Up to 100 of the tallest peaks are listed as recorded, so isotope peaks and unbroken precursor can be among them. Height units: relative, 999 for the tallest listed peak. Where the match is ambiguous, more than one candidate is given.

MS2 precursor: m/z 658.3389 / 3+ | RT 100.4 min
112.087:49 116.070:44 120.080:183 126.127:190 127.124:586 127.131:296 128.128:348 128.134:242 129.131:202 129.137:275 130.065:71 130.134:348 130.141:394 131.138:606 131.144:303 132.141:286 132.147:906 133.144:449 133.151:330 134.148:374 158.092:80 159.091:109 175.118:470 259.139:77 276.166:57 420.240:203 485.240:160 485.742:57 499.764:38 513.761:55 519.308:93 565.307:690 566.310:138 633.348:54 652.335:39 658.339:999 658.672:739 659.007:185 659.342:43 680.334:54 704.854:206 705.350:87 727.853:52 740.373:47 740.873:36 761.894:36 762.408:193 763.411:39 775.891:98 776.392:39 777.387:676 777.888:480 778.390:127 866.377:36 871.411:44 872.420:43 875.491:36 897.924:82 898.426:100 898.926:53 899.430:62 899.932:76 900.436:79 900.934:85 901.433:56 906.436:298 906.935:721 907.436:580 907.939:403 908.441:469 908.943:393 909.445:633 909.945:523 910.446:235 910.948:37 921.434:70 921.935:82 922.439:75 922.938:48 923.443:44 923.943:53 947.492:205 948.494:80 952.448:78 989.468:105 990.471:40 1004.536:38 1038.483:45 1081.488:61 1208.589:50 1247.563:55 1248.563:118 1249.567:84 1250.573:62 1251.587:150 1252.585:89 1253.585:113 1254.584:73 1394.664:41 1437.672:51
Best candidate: [TMTpro]-DVWGIEGPIDAAFTR + a sodium ion in place of a proton (+21.982 Da) (site open) (0.90)
Protein's organism: Homo sapiens; Neutral mass: 1971.995 Da
Matched peaks: {"175.118": "y1", "276.166": "y2", "565.307": "y5", "680.334": "y6", "947.492": "y9", "727.853": "y13++", "777.387": "y14++", "420.240": "b1", "519.308": "b2", "762.408": "b4", "875.491": "b5", "158.092": "y1-NH3", "259.139": "y2-NH3", "1081.488": "y10-NH3", "1251.587": "y12-NH3", "1437.672": "y13-NH3", "652.335": "parent-H2O+++", "658.339": "parent+++", "112.087": "imm R-NH3", "120.080": "imm F", "159.091": "imm W", "126.127": "tag reporter", "127.124": "tag reporter", "127.131": "tag reporter", "128.128": "tag reporter", "128.134": "tag reporter", "129.131": "tag reporter", "129.137": "tag reporter", "130.134": "tag reporter", "130.141": "tag reporter", "131.138": "tag reporter", "131.144": "tag reporter", "132.141": "tag reporter", "132.147": "tag reporter", "133.144": "tag reporter", "133.151": "tag reporter", "134.148": "tag reporter", "566.310": "y5 13C", "658.672": "parent+++ 13C", "659.007": "parent+++ 13C2", "659.342": "parent+++ 13C3", "763.411": "b4 13C", "777.888": "y14++ 13C", "778.390": "y14++ 13C2", "948.494": "y9 13C", "1252.585": "y12-NH3 13C", "1253.585": "y12-NH3 13C2", "1254.584": "y12-NH3 13C3"}

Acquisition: Source species: Homo sapiens. Protease: trypsin. Which instrument and fragmentation? Orbitrap Exploris 480 and HCD.